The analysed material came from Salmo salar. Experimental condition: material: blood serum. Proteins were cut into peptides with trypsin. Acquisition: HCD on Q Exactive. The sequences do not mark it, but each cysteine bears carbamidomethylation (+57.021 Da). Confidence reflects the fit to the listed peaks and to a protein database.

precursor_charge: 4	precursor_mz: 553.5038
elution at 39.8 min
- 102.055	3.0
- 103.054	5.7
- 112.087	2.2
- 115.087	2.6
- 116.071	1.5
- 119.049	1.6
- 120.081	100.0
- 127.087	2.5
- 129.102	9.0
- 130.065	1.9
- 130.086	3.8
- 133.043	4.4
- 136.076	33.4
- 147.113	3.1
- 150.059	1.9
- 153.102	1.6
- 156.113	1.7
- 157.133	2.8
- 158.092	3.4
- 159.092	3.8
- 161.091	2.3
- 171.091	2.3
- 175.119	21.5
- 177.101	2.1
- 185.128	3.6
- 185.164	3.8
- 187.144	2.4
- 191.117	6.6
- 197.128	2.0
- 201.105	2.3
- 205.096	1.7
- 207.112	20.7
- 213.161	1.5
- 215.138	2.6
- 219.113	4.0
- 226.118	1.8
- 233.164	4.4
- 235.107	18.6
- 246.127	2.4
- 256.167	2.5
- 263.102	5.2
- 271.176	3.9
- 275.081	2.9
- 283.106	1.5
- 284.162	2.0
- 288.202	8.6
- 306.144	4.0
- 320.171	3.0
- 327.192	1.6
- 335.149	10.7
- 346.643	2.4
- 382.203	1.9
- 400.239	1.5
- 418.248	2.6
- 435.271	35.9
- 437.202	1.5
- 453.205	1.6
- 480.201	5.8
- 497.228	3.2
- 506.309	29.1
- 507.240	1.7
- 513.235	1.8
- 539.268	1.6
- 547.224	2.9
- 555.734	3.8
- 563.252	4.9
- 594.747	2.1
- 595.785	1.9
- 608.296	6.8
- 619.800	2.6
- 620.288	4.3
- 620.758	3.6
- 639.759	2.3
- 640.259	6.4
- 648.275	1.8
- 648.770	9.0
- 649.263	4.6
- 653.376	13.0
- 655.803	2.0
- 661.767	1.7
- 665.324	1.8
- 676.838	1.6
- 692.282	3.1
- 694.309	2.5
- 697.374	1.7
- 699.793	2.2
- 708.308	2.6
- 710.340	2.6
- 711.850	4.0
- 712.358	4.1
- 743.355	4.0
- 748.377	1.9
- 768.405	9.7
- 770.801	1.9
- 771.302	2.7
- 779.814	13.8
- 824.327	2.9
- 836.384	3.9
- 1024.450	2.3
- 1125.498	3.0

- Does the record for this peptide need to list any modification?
  Negative.

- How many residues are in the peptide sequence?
  17 residues long.

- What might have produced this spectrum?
  RYCKPMCNEGFDFAFLR [0.99]

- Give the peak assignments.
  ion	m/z
y1	175.119
y2	288.202
y3	435.271
y4	506.309
y5	653.376
y5^2	327.192
y6	768.405
b2	320.171
b3	480.201
b4	608.296
b6	836.384
b8^2	555.734
b10^2	648.770
b12^2	779.814
y1-NH3	158.092
y2-NH3	271.176
y3-NH3	418.248
b8-NH3^2	547.224
b10-H2O^2	639.759
b10-NH3^2	640.259
b12-NH3^2	771.302
int(GF-CO)	177.101
int(FA-CO)	191.117
int(GF)	205.096
int(FA)	219.113
int(FD-CO)	235.107
int(FD)	263.102
int(CN)	275.081
Imm-E	102.055
Imm-R-NH3	112.087
Imm-F	120.081
Imm-C(cam)	133.043
Imm-Y	136.076